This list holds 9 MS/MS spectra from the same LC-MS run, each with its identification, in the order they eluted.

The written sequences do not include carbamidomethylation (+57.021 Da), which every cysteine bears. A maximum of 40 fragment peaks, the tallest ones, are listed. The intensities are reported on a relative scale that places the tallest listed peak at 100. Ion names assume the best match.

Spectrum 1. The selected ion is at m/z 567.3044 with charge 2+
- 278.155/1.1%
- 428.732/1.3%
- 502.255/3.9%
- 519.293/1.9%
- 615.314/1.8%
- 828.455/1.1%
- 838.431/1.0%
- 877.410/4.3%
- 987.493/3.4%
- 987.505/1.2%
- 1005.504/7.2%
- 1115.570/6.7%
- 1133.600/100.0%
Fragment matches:
mz,ion
1133.600,parent
1005.504,y8
877.410,y7
987.493,b8
519.293,y4
615.314,b5
428.732,b7++
278.155,y2
838.431,b7-H2O
Peptide call: KKNEDQLMK (0.99)

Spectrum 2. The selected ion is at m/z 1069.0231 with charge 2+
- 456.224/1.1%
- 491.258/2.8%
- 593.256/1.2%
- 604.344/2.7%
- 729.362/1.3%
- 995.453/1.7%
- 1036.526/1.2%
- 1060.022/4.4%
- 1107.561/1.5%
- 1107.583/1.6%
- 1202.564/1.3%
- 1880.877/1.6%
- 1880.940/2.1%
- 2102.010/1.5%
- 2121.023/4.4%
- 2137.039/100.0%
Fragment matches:
mz,ion
2137.039,parent
1060.022,parent-H2O++
491.258,y5
604.344,y6
1880.940,y19
1107.561,y11
1202.564,b12
729.362,b7
1036.526,y10
456.224,b4
Peptide call: QQQATATETAATTTEIGATSR (0.90)

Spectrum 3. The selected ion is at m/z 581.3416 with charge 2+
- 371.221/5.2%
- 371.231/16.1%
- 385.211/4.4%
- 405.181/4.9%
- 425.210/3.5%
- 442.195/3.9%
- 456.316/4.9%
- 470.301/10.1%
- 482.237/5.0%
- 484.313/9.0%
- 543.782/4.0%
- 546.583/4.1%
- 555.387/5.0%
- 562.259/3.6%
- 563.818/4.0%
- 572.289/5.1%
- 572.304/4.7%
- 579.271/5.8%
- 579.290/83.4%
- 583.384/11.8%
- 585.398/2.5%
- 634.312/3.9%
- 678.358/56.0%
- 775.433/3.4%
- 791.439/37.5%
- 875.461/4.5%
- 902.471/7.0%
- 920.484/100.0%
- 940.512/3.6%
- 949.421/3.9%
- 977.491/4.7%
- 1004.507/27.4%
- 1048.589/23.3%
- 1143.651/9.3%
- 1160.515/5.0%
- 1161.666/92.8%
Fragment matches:
mz,ion
920.484,y8
1161.666,parent
579.290,y5
678.358,y6
791.439,y7
1048.589,y9
371.231,b3
583.384,b5
470.301,int(KEIV)
484.313,b4
902.471,y8-H2O
482.237,y4
555.387,a5
405.181,int(PSYG)
456.316,a4
562.259,y5-NH3
Peptide call: LKEIVPSYGR (0.90)

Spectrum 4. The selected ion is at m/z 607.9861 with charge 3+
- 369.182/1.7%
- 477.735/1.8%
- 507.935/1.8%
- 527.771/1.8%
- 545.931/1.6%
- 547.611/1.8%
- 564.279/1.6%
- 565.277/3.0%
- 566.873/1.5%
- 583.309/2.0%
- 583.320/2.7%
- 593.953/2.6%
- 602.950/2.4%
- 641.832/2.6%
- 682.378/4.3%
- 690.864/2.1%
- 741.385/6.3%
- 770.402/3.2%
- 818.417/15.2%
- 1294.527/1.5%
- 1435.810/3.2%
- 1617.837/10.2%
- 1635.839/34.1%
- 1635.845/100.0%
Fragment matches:
mz,ion
1635.839,y14
818.417,y14++
1617.837,y14-H2O
741.385,y12++
690.864,y11++
583.309,int(PGTVEV)
477.735,y7++
564.279,y4
Peptide call: SVPGTVEVVFDKPEYR (0.90)

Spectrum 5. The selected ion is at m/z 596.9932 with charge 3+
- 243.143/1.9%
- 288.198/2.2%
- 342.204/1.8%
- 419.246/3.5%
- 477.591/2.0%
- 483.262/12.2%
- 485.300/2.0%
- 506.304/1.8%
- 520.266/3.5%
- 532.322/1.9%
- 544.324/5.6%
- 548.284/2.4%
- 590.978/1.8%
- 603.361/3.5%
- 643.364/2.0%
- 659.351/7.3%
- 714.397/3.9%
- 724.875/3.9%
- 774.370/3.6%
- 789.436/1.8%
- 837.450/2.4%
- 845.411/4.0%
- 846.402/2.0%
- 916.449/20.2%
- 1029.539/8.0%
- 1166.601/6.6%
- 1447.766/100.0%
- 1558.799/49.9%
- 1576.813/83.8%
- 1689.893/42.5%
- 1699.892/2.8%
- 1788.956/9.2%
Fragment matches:
mz,ion
1447.766,y13
1576.813,y14
1558.799,y14-H2O
1689.893,y15
916.449,y8
483.262,y13+++
1788.956,parent
1029.539,y9
659.351,y5
1166.601,y10
544.324,y4
845.411,y7
774.370,y6
603.361,int(PLAHIA)
288.198,y2
532.322,int(PLAHI)
342.204,b3
590.978,parent-H2O+++
Peptide call: VLEPLAHIAADDQQLR (0.99)

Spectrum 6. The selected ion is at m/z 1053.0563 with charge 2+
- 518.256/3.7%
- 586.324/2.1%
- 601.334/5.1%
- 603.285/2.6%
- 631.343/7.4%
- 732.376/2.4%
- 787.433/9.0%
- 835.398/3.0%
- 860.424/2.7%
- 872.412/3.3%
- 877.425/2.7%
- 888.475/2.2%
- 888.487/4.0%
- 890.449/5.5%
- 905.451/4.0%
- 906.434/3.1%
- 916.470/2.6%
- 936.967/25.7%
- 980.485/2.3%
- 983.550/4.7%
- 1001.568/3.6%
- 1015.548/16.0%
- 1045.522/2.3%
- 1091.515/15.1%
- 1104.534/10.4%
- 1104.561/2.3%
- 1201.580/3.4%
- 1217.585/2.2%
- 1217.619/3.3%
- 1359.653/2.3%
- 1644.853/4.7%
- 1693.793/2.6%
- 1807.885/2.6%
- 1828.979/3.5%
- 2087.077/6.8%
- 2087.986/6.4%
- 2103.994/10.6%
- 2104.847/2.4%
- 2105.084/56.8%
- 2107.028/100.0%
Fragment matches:
mz,ion
2105.084,parent
1104.534,y11
787.433,b8
631.343,b6
983.550,b10-H2O
1644.853,y17
888.487,b9
518.256,b5
1001.568,b10
1828.979,y19
1217.619,y12
586.324,y6-NH3
Peptide call: EFLAGIGVTLPAM[Oxidation]ADANTLGK (0.90)

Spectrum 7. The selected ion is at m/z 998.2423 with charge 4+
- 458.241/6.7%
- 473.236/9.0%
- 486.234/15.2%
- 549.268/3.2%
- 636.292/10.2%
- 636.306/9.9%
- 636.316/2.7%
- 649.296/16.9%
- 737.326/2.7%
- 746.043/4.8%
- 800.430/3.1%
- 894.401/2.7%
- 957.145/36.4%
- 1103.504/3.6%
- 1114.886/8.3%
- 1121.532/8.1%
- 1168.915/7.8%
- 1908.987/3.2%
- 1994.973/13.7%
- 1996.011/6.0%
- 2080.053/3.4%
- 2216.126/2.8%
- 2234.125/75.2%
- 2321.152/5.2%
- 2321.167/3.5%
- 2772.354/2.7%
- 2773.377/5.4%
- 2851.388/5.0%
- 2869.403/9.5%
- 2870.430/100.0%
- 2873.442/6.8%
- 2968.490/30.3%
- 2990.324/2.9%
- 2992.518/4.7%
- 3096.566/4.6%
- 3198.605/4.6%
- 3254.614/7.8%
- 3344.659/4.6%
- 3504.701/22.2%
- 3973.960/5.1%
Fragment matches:
mz,ion
2234.125,y21
957.145,y28+++
2968.490,y29
3504.701,y34
649.296,b5
486.234,b4
2869.403,y28
1121.532,b10
3254.614,y32
1168.915,y34+++
458.241,a4
2773.377,y27 13C
2321.152,y22
2851.388,y28-H2O
3096.566,y30
1103.504,b10-H2O
2080.053,y19
549.268,int(PPPADA)
1908.987,y17
2990.324,b30
2216.126,y21-H2O
894.401,b8
2772.354,y27
Peptide call: [Gln->pyro-Glu]-QNFIYSGTQVPPPADASPGGNFYGGGNAEILNLDEIRK (0.90)

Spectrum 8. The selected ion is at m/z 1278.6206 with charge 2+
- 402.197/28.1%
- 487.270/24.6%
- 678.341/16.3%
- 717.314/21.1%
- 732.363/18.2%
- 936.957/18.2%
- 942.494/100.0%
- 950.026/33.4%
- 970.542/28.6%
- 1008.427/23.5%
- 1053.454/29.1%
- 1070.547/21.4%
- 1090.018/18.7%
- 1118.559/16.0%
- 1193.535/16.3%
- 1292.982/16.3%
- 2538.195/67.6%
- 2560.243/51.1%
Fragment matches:
mz,ion
942.494,y8
402.197,b4
1008.427,b10
1070.547,y10
717.314,b7
732.363,y6
1118.559,y21-H2O++
Peptide call: STNVSNNFGSFLFAGAPLDNDQIK (0.90)

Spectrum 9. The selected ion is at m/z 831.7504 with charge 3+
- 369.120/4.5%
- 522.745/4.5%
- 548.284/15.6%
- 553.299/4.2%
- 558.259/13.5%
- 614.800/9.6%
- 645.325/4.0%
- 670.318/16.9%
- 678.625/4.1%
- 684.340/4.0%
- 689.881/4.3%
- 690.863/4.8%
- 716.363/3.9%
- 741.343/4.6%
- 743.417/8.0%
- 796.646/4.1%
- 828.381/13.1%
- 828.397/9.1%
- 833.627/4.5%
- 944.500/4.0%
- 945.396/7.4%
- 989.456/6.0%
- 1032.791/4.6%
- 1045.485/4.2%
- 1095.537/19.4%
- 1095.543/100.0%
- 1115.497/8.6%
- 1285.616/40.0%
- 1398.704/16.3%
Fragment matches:
mz,ion
1095.543,y11
1285.616,b11
670.318,y6
1398.704,b12
548.284,y11++
828.381,y8
1115.497,b9
945.396,b7
741.343,y7
689.881,y14++
Peptide call: LQYDYDFVALGLPGLSASASYSR (0.90)

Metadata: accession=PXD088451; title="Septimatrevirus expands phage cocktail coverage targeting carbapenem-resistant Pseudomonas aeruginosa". Digested with trypsin. Spectrometer: timsTOF HT.